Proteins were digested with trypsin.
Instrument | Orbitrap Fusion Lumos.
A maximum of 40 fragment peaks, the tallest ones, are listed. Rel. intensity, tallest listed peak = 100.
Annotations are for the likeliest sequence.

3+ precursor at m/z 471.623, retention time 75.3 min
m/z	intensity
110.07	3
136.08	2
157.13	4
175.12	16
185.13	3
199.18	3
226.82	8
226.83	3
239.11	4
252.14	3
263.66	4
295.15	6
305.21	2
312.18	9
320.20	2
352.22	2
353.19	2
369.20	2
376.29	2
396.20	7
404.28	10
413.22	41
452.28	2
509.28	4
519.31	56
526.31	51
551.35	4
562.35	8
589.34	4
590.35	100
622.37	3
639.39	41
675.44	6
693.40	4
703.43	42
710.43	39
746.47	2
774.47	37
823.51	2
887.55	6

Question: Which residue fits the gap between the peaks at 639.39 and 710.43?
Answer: The gap equals 71.04 and corresponds to alanine (A), which has a residue mass of 71.04.

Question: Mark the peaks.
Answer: imm(H) 110.07, int AL-CO 157.13, y1 175.12, int AL 185.13, int TH 239.11, y4++ 263.66, y2-NH3 295.15, whole tag 305.21, y2 312.18, y5++ 320.20, a1 376.29, y3-NH3 396.20, b1 404.28, y3 413.22, y4-NH3 509.28, b2 519.31, y4 526.31, a3 562.35, b3 590.35, y5-NH3 622.37, y5 639.39, a4 675.44, y6-NH3 693.40, b4 703.43, y6 710.43, a5 746.47, b5 774.47, y7 823.51, b6 887.55

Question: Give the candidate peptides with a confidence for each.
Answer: (tmtpro)-VDALALITHR (firm)

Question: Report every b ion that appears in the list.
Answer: b1, b2, b3, b4, b5 and b6.